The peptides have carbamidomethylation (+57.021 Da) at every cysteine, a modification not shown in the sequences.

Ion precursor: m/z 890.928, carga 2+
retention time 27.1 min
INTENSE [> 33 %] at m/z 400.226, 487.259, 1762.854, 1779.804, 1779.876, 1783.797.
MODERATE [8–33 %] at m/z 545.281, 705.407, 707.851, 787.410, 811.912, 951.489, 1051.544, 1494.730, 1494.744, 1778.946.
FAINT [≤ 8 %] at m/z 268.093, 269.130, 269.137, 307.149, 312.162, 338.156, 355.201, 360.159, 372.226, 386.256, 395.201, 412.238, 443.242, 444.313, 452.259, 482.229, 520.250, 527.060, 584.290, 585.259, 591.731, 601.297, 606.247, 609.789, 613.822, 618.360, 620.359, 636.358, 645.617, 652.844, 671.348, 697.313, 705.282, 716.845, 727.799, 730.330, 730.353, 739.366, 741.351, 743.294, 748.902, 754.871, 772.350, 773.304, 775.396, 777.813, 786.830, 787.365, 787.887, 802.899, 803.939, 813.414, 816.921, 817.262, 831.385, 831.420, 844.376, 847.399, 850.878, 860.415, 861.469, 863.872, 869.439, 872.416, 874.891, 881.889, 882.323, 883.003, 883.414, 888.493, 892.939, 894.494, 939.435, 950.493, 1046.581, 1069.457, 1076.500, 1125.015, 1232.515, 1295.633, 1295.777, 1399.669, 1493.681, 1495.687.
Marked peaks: 269.13 (b3-H2O), 372.23 (a4), 400.23 (b4), 487.26 (b5), 601.30 (b7), 618.36 (y6), 730.33 (b8), 739.37 (y15-NH3^2+), 802.90 (y16-H2O^2+), 811.91 (y16^2+), 831.39 (b9), 950.49 (y9), 1051.54 (y10), 1232.52 (b13-H2O), 1493.68 (b16), 1494.73 (y15)
Top hit: ASQISGGETNMSSSGVIR
Conf.: 0.90
Modifications: none | Chemical formula: C70H121N23O29S | Theoretical neutral mass: 1779.8421 Da

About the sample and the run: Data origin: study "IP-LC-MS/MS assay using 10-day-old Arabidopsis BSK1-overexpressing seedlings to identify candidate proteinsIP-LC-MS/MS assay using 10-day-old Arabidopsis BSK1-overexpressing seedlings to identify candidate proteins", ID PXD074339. The biological material was derived from Arabidopsis thaliana. Recorded for this sample: material: seedlings; time: 10 days; extract: anti-GFP immunoprecipitation. Proteins were proteolysed with trypsin. MS2 spectra: CID, acquired on timsTOF Pro.